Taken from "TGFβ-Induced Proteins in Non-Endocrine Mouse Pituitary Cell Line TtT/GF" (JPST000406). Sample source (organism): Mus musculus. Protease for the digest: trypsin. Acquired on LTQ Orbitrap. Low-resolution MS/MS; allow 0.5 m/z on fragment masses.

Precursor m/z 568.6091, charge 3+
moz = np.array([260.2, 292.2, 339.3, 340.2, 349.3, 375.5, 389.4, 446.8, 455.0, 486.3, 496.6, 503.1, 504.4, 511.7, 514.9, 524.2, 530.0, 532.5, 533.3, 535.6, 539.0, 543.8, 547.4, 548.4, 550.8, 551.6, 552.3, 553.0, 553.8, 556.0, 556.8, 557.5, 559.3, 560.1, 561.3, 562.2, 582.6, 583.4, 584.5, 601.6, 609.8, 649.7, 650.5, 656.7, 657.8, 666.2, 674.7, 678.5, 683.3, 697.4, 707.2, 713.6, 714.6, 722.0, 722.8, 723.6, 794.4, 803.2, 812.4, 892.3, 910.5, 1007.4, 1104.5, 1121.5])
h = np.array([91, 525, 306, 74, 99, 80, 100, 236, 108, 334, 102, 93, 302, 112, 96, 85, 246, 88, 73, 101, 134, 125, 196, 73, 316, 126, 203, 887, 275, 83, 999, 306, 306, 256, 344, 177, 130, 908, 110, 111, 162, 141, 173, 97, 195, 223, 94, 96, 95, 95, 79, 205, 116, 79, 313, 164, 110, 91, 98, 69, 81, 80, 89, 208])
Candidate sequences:
- VPGHEASVDDNPFGTR[Label:13C(6)] (prob. 99%)
Molecular formula: C66[13C]6H108N22O26; Precursor mass error: +2.8 ppm; Intensity explained: 40%; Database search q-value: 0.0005; Precursor neutral mass: 1702.805 Da; Order not fixed by the main ion series: P2-H4, E5-A6, G14-R16
Fragment assignments:
339.3 → y3
486.3 → y4
583.4 → y5
292.2 → y5²⁺
697.4 → y6
349.3 → y6²⁺
812.4 → y7
557.5 → y10²⁺
657.8 → y12²⁺
803.2 → y15²⁺
678.5 → b7
389.4 → b8²⁺
892.3 → b9
446.8 → b9²⁺
1007.4 → b10
504.4 → b10²⁺
1121.5 → b11
561.3 → b11²⁺
609.8 → b12²⁺
683.3 → b13²⁺
552.3 → b11-H2O²⁺
584.5 → y5+i